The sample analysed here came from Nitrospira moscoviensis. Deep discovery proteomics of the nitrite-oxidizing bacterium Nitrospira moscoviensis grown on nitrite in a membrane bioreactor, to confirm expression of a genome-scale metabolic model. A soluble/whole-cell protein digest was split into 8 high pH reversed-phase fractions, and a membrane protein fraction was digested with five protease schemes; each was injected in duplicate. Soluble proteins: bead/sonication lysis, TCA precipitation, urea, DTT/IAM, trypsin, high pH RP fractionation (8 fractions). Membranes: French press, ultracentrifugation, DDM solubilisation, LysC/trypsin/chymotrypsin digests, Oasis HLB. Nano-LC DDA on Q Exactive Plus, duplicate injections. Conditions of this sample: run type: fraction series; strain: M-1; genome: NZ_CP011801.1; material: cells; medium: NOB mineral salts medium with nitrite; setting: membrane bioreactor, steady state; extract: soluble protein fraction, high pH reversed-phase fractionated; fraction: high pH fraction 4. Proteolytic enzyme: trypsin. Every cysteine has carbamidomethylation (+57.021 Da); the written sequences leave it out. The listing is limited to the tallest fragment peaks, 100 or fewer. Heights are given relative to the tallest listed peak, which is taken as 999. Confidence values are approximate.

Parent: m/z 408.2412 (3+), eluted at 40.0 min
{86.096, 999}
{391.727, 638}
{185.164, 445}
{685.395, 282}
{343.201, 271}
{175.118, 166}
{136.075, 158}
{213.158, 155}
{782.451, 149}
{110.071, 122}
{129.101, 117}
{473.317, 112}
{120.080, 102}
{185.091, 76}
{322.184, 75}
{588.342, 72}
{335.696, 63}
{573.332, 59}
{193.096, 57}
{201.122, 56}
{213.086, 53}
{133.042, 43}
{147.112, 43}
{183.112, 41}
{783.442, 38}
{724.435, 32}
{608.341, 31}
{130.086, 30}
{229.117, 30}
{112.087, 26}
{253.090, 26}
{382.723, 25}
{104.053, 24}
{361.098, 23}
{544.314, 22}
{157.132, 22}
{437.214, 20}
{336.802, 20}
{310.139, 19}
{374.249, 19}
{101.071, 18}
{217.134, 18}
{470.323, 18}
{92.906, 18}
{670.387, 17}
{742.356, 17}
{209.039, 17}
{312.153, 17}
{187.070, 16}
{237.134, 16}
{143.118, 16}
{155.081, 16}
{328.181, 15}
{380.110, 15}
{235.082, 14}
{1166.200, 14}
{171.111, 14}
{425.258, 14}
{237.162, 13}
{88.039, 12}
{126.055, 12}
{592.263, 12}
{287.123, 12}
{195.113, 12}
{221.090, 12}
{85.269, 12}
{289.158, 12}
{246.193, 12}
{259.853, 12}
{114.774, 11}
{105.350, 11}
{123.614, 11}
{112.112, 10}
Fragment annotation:
y1 +R: 175.118
y3 +AK: 374.249
y4 +V: 473.317
y4 2+: 237.162
y5 +D: 588.342
y6 +P: 685.395
y6 2+: 343.201
y7 +P: 782.451
y7 2+: 391.727
b2 +IV: 213.158
y7-H2O 2+: 382.723
a2: 185.164
internal VA-CO: 143.118
internal VA: 171.111
internal DP-CO: 185.091
internal PP: 195.113
internal LD-CO: 201.122
internal DP: 213.086
internal LD: 229.117
internal DPP: 310.139
internal PDV: 312.153
immonium L/I: 86.096
immonium D: 88.039
immonium R-NH3: 112.087
Putative IDs:
1. IVLDPPDVAKR (0.99)
PTMs: none
Calculated monoisotopic mass: 1221.7081 Da
Precursor error: -5.2 ppm
Intensity explained: 70%
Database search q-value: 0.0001
Protein: Sulfopyruvate decarboxylase, beta subunit (comE, A0A0K2G7V5)
Residues: 176-186
Taxon: Nitrospira moscoviensis
Measured neutral mass: 1221.702 Da